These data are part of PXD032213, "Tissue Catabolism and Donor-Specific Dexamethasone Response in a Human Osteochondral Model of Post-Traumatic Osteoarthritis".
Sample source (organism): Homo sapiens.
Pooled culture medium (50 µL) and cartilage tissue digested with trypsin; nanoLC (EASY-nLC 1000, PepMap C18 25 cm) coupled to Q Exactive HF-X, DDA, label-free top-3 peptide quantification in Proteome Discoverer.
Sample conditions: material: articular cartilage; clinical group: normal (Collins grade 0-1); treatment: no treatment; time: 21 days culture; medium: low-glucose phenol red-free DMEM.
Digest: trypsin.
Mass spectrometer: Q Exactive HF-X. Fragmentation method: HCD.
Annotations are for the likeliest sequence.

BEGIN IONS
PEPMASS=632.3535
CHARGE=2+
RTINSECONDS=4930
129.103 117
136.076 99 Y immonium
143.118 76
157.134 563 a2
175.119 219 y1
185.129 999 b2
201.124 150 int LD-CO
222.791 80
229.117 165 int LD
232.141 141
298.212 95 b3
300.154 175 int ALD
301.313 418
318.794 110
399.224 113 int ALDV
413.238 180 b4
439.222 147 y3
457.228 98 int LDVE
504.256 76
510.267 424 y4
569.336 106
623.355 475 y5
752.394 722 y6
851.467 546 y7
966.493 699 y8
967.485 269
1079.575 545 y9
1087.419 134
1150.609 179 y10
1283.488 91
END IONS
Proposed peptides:
- LALDVEIATYR: almost certain, 99%
Modified residues: none
Chemical formula: C57H94N14O18
Calculated monoisotopic mass: 1262.6871 Da
Error: +4.3 ppm
Bond coverage: 9 of 10
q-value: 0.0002
Observed mass: 1262.692 Da